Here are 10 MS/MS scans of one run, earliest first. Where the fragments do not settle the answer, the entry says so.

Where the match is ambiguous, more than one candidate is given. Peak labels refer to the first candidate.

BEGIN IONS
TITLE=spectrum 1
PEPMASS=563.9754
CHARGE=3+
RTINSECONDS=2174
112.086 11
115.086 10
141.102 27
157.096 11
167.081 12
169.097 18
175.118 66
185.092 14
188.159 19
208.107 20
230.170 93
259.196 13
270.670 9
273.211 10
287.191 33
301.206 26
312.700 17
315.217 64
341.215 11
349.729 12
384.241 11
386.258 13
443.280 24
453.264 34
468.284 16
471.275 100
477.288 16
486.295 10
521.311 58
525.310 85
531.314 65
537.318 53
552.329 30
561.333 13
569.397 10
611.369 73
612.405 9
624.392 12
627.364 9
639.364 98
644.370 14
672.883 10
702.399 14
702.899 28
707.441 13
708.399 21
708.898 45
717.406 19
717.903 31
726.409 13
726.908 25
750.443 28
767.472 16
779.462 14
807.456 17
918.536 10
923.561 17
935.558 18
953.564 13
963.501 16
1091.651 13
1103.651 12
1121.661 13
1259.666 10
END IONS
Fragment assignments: b3 = 471.275; b5 = 639.364; cleaved tag = 230.170; a5 = 611.369; y1 = 175.118; precursor-H3PO4(3+) = 531.314; y3(2+) = 315.217; b3-H2O = 453.264; b1 = 287.191; a3 = 443.280; b7 = 807.456; y7-H3PO4(2+) = 477.288; b9-H3PO4 = 963.501; a7 = 779.462; y7-H3PO4 = 953.564; y9-H3PO4(2+) = 561.333; a1 = 259.196; y9-H3PO4 = 1121.661; y4-H3PO4(2+) = 349.729; b2 = 384.241; imm. R-NH3 = 112.086; y3-NH3 = 612.405
Rank 1: (tmt)-GPSPAPASS(ph)PK(tmt)R
Est. probability: 95%

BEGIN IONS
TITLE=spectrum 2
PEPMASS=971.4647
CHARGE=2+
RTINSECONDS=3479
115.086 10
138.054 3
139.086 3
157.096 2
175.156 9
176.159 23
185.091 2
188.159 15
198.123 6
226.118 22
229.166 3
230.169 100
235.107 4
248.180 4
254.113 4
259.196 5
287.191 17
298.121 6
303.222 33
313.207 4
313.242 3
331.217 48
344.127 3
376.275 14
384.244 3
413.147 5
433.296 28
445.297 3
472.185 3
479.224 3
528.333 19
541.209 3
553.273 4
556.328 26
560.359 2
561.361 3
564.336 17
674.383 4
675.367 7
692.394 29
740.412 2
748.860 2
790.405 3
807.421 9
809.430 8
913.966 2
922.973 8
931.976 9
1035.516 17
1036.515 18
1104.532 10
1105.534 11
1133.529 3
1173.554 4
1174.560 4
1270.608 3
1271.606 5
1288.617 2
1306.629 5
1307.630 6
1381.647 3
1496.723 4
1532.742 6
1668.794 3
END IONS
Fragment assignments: cleaved tag = 230.169; b1 = 331.217; a1 = 303.222; y4 = 692.394; y2 = 433.296; b3 = 556.328; int PQ = 226.118; a3 = 528.333; y7+i = 1036.515; y3 = 564.336; y7 = 1035.516; y1 = 376.275; y8-H3PO4+i = 1105.534; y8-H3PO4 = 1104.532; y5 = 807.421; b6-H3PO4 = 809.430; y4-NH3 = 675.367; int PQ-CO = 198.123; y4-H2O = 674.383; int PMD = 344.127; int PMDQ = 472.185; y10-H3PO4 = 1288.617; b5 = 740.412; int PS-CO = 157.096; int PS = 185.091
Rank 1: (tmt)-TPQPSS(ph)PMDQMGK(tmt)
Est. probability: 99%

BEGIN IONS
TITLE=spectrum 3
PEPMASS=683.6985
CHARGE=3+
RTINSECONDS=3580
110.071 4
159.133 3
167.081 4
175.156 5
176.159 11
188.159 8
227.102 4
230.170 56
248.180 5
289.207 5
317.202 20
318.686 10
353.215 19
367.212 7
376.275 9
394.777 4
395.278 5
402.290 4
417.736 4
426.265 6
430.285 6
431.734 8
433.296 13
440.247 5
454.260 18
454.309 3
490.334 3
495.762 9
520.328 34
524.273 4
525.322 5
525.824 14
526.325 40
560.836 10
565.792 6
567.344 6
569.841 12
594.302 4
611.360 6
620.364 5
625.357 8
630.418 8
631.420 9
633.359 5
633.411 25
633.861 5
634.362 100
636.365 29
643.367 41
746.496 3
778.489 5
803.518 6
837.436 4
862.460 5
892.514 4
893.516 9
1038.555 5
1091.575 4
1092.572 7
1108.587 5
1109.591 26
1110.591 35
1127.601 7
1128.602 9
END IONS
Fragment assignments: cleaved tag = 230.170; y3 = 520.328; b4-H3PO4 = 636.365; y4 = 633.411; b1 = 317.202; b2 = 454.260; y2 = 433.296; b4-H3PO4(2+) = 318.686; b7-H3PO4(2+) = 495.762; y1 = 376.275; b6-H3PO4(2+) = 431.734; b5-H3PO4(2+) = 367.212; b3 = 567.344; y6 = 803.518; a2 = 426.265; b6-H3PO4 = 862.460; a1 = 289.207; b8-H3PO4(2+) = 524.273; imm. H = 110.071; y5 = 746.496
Rank 1: (tmt)-SHLS(ph)PEQGTGIISGK(tmt)
Est. probability: 99%

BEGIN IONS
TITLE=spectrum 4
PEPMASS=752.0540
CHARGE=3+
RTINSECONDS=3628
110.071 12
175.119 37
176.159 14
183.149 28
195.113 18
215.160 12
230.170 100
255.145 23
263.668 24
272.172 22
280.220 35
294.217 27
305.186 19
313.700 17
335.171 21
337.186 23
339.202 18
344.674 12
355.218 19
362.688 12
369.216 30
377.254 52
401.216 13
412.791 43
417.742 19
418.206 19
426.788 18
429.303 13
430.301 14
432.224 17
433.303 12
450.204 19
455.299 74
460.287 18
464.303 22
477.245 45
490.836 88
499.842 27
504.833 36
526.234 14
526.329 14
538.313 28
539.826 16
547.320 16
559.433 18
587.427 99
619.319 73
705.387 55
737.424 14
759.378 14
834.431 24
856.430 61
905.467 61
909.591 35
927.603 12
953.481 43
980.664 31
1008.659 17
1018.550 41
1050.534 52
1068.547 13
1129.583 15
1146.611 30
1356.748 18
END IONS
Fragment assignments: cleaved tag = 230.170; b1 = 587.427; b5-H3PO4(2+) = 455.299; y5 = 619.319; y8-H3PO4 = 856.430; y10-H3PO4 = 1050.534; b3-H3PO4(2+) = 377.254; y9-H3PO4(2+) = 477.245; y9-H3PO4 = 953.481; y1 = 175.119; b6-H3PO4(2+) = 504.833; b5-H3PO4 = 909.591; b1(2+) = 294.217; y2-NH3 = 255.145; y2 = 272.172; y3-NH3 = 418.206; a1 = 559.433; int PP = 195.113; b4-H3PO4(2+) = 426.788; b6-H3PO4 = 1008.659; y9(2+) = 526.234; y7-H3PO4 = 759.378; y6-H3PO4(2+) = 344.674
Rank 1: (tmt)-K(tmt)PS(ph)VGVPPPAS(ph)PSYPR
Est. probability: 99%

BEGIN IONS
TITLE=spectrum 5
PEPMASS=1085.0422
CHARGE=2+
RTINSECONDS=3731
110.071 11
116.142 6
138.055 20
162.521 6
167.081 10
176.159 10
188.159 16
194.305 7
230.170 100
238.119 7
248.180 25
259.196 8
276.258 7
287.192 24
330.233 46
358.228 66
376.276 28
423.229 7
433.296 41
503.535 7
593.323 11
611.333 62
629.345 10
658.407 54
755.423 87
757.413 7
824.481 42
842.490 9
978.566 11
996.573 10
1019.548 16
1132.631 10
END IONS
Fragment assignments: cleaved tag = 230.170; b2 = 358.228; b5-H2O = 611.333; y4 = 658.407; a2 = 330.233; y6-H3PO4 = 824.481; y2 = 433.296; y1 = 376.276; b1 = 287.192; b5 = 629.345; a1 = 259.196
Rank 1: (tmt)-GAPSSPAT(ph)GVLPS(ph)PQGK(tmt)
Est. probability: 40%
Other contenders: (tmt)-GAPSS(ph)PATGVLPS(ph)PQGK(tmt) (prob. 40%); (tmt)-GAPS(ph)SPATGVLPS(ph)PQGK(tmt) (prob. 10%)

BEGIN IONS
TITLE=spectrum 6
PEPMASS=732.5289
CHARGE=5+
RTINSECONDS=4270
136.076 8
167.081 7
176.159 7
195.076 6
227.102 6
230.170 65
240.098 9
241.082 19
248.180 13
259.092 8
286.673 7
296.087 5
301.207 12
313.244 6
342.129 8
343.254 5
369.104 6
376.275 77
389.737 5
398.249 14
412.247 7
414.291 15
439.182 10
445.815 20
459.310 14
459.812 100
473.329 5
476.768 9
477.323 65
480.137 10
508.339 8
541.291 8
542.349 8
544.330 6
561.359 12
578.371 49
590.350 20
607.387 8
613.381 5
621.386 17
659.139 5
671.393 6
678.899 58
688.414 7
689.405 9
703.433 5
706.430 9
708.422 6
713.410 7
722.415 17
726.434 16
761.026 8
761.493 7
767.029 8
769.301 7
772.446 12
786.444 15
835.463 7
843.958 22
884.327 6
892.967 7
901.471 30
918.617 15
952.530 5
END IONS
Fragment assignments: b4(2+) = 459.812; y1 = 376.275; cleaved tag = 230.170; y2 = 477.323; b8(2+) = 678.899; y3 = 578.371; b12(2+) = 901.471; b11(2+) = 843.958; int EE-H2O = 241.082; b7(2+) = 621.386; b9(2+) = 722.415; b4 = 918.617; b2 = 414.291; b10(2+) = 786.444; y2-H2O = 459.310; b1 = 301.207; b3 = 561.359; int PPED = 439.182; y4-NH3 = 689.405; y4 = 706.430; int EE = 259.092; b5(2+) = 508.339; int PED = 342.129; y4-H2O = 688.414; b9-H2O(2+) = 713.410; y5 = 835.463; int PE = 227.102
Rank 1: (tmt)-ALFK(tmt)PPEDSQDDES(ph)DS(ph)DAEEEQTTK(tmt)
Est. probability: 99%

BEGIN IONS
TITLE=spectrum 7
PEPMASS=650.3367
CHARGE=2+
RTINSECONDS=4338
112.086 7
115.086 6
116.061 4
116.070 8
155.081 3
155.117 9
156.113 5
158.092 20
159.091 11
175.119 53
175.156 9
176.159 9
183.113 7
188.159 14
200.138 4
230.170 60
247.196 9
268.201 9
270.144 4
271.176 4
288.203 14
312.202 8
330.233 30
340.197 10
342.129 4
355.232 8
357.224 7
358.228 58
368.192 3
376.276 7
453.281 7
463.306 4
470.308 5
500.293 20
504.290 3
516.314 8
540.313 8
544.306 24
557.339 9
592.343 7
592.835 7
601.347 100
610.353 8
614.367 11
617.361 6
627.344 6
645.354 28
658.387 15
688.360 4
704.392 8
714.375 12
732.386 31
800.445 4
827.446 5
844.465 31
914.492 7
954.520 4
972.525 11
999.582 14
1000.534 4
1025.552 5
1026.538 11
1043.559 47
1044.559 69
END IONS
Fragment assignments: precursor-H3PO4(2+) = 601.347; cleaved tag = 230.170; b1 = 358.228; y1 = 175.119; b4 = 732.386; y7-H3PO4 = 844.465; a1 = 330.233; b3 = 645.354; b2 = 544.306; y1-NH3 = 158.092; y6-H3PO4 = 658.387; y2 = 288.203; b4-H2O = 714.375; imm. W = 159.091; y5-H3PO4 = 557.339; a4 = 704.392; a2 = 516.314; imm. R-NH3 = 112.086; y3-H3PO4 = 357.224; b6-H3PO4 = 914.492; a3 = 617.361; b3-H2O = 627.344; y4-H3PO4 = 470.308; y2-NH3 = 271.176
Rank 1: (tmt)-QWTSLS(ph)LR
Est. probability: 99%

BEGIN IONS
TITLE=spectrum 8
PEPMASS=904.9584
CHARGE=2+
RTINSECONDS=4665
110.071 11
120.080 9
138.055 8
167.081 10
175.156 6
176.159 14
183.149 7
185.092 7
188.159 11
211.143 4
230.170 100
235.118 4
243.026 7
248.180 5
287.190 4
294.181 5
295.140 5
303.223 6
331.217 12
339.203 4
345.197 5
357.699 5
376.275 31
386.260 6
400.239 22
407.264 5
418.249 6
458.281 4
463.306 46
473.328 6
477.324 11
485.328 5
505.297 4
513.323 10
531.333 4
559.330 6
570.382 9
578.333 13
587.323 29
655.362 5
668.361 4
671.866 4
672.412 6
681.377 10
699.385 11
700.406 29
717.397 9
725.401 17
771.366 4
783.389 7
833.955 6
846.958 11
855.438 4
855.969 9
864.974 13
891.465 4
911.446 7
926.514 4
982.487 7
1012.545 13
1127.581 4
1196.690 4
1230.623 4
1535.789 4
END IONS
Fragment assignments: cleaved tag = 230.170; y2 = 463.306; y1 = 376.275; b2-H2O = 400.239; y4 = 725.401; y3 = 578.333; b1 = 331.217; b5-H2O = 699.385; b3-H2O = 513.323; imm. F = 120.080; b5 = 717.397; precursor-H3PO4(2+) = 855.969; a1 = 303.223; b2 = 418.249; b3 = 531.333
Rank 1: (tmt)-TSLADS(ph)SIFDSK(tmt)
Est. probability: 40%
Other contenders: (tmt)-TS(ph)LADSSIFDSK(tmt) (prob. 35%); (tmt)-TSLADSS(ph)IFDSK(tmt) (prob. 20%)

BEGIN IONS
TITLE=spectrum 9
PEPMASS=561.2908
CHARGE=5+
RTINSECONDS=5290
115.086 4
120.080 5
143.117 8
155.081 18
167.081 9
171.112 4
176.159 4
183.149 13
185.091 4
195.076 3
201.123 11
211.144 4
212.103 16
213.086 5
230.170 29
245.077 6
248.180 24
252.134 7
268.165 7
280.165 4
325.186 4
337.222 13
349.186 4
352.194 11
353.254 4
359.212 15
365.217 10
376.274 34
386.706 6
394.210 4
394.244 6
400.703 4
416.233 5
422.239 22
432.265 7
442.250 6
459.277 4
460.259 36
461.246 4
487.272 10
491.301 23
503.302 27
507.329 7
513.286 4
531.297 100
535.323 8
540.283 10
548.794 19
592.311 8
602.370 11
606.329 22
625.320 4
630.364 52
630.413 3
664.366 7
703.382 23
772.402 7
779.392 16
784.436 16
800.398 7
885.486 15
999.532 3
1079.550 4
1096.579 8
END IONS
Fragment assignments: b3 = 531.297; b4 = 630.364; b2 = 460.259; y1 = 376.274; cleaved tag = 230.170; a3 = 503.302; y4 = 703.382; y2 = 491.301; y3 = 606.329; int PGPLG = 422.239; y8-H3PO4(2+) = 548.794; int PG = 155.081; int PN = 212.103; b6 = 784.436; b1 = 359.212; y6-H3PO4 = 885.486; int PL-CO = 183.149; a4 = 602.370; y4(2+) = 352.194; int IS = 201.123; int PGPL = 365.217; int SP-H2O = 167.081; y8-H3PO4 = 1096.579; y9-H3PO4(2+) = 592.311; int AV-CO = 143.117; int PGPLGI = 535.323; int AVP = 268.165; int PGP = 252.134; a2 = 432.265; y5-H3PO4 = 772.402; y5-H3PO4(2+) = 386.706; b2-H2O = 442.250; int ED = 245.077; int PD = 213.086; int PNL = 325.186; b3-H2O = 513.286; int SP = 185.091; int PL = 211.144; int PLGIED = 625.320; int AV = 171.112; y7-H3PO4 = 999.532
Rank 1: (tmt)-ETAVPGPLGIEDISPNLS(ph)PDDK(tmt)
Est. probability: 99%

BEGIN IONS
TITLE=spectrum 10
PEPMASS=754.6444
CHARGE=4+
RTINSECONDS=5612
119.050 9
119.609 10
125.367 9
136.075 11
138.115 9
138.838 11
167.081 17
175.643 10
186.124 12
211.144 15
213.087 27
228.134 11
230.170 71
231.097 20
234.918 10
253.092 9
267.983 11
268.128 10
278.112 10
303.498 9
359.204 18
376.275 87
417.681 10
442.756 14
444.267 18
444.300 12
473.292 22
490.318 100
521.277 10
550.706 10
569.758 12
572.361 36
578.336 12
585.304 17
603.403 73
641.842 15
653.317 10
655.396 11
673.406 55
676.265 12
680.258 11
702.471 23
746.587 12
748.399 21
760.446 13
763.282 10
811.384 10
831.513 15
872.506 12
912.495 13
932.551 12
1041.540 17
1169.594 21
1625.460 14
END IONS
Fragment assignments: y2 = 490.318; y1 = 376.275; y3 = 603.403; cleaved tag = 230.170; b4 = 673.406; b3 = 572.361; int TE-H2O = 213.087; y4 = 702.471; y2-NH3 = 473.292; int TE = 231.097; y5 = 831.513; b5 = 760.446; y6 = 932.551; b2 = 444.300; int LN = 228.134; b4-H2O = 655.396
Rank 1: (tmt)-LTQTSS(ph)TEQLNVLETETEVLNK(tmt)
Est. probability: 55%
Other contenders: (tmt)-LTQTSST(ph)EQLNVLETETEVLNK(tmt) (prob. 25%); (tmt)-LTQTSSTEQLNVLET(ph)ETEVLNK(tmt) (prob. 5%)

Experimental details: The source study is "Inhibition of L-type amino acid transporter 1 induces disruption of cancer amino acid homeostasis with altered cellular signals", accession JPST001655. This sample is of Homo sapiens origin. Recorded for this sample: material: biliary tract cancer cells; strain: KKU-213; time: 30 min; extract: Fe(III)-IMAC phosphopeptide enrichment. Cleaved with trypsin. Instrument = Q Exactive.